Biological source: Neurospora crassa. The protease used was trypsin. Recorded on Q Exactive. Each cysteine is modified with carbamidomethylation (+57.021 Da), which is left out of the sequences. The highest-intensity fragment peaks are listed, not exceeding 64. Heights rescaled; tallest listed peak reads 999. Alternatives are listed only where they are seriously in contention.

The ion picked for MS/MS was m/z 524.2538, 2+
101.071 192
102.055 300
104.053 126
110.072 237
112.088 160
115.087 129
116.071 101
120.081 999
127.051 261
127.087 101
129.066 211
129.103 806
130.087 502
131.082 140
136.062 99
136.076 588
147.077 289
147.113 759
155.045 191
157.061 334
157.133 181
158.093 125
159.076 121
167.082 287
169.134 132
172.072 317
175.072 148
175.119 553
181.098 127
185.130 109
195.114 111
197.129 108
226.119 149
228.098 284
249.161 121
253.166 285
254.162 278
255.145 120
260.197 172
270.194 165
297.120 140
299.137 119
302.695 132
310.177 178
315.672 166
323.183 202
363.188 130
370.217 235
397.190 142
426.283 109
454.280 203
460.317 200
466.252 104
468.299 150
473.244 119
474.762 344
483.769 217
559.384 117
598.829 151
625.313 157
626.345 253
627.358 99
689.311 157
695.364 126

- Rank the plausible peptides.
  SSALTDYYK [near certain, 99%]

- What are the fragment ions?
    129.103 y1-H2O
  130.087 y1-NH3
  136.076 imm. Y
  147.077 a2
  147.113 y1
  157.061 b2-H2O
  175.072 b2
  228.098 b3-H2O
  310.177 y2
  473.244 y3
  689.311 y5

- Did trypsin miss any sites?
  None were missed.